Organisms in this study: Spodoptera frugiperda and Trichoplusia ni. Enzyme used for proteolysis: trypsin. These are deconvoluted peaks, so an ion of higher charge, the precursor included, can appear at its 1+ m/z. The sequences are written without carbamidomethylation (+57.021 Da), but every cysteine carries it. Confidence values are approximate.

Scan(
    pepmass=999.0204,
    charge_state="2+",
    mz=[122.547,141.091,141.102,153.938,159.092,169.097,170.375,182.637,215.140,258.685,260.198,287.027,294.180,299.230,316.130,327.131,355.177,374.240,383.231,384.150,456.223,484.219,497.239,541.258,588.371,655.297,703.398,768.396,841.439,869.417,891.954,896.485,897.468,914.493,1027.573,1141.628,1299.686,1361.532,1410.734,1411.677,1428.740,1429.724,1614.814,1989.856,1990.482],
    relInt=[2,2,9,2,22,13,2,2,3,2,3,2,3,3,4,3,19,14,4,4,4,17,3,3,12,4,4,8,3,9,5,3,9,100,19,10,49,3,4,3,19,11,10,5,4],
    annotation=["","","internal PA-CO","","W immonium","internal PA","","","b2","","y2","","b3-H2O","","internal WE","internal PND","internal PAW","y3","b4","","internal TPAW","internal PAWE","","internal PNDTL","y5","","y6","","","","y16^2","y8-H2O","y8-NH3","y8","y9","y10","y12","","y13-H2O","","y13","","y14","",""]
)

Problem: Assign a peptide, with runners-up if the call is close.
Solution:
  LTPAWEGTNLPNDTLNLK (near certain)

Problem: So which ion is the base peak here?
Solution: The ion y8 gives the peak at m/z 914.493; it corresponds to the last 8 residues (PNDTLNLK), charge 1+.

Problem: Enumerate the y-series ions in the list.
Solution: y2, y3, y5, y6, y8, y9, y10, y12, y13, y14 and y16.